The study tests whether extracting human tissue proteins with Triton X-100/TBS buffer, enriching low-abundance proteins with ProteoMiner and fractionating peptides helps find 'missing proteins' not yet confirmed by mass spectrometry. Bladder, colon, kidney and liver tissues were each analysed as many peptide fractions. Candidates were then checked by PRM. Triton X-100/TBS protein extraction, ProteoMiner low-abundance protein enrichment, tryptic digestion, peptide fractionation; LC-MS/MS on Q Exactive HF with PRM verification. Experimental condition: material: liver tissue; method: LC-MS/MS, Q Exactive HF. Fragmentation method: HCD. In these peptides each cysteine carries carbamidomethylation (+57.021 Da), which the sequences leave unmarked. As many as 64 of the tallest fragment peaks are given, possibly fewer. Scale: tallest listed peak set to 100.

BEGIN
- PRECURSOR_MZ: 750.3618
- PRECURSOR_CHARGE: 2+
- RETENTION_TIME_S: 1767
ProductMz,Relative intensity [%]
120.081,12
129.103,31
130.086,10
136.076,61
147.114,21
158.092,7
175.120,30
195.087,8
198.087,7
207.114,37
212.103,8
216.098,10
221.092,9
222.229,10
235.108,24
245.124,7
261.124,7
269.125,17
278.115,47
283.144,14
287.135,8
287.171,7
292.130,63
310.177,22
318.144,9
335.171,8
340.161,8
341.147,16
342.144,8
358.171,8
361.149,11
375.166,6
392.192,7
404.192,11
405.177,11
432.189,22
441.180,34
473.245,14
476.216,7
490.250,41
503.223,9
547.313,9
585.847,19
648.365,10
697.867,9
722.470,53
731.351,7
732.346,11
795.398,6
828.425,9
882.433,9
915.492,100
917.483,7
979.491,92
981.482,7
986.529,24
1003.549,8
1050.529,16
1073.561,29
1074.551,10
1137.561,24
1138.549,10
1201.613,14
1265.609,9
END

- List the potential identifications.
  AYGASAPSM(+15.99)TSATLR (99%)

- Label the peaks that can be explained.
  915.492 -> y9-CH4SO, 979.491 -> y9, 292.130 -> b3, 136.076 -> imm(Y), 490.250 -> y9^2+, 207.114 -> a2, 175.120 -> y1, 1073.561 -> y11-CH4SO, 1137.561 -> y11, 986.529 -> y10-CH4SO, 235.108 -> b2, 432.189 -> b5-H2O, 1050.529 -> y10, 1201.613 -> y13-CH4SO, 648.365 -> y6, 216.098 -> GAS internal, 1265.609 -> y13, 547.313 -> y5, 882.433 -> y8, 503.223 -> b6-H2O, 287.135 -> GASA internal, 158.092 -> y1-NH3, 198.087 -> GAS-H2O internal, 795.398 -> y7

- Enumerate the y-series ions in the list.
  y1, y5, y6, y7, y8, y9, y10, y11 and y13.

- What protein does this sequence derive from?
  Aldo-keto reductase family 7 member A3 (AKR7A3, O95154), residues 255 to 269.

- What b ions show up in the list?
  b2 and b3.

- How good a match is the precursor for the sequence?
  The error is +0.3 ppm relative to the theoretical m/z of 750.3616.